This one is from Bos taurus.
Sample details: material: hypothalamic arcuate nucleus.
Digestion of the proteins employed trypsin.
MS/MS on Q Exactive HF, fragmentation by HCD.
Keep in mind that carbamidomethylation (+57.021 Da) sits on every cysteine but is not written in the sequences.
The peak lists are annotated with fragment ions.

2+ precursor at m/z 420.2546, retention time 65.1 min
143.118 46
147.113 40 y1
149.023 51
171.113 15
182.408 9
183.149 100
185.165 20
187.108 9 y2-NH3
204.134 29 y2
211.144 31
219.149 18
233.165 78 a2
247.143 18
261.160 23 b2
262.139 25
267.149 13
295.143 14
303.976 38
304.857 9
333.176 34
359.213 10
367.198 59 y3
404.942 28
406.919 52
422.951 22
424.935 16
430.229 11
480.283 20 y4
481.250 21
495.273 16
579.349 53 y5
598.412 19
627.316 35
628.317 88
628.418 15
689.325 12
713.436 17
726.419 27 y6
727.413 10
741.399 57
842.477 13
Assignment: LFVIYGK
Confidence: almost certain
Calculated mass: 838.4953 Da; Precursor mass error: -0.7 ppm; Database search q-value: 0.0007; Protein match: Oxysterol-binding protein (OSBPL2, E1BL67); Protein positions: 295-301; Species: Bos taurus; Order taken from the database: none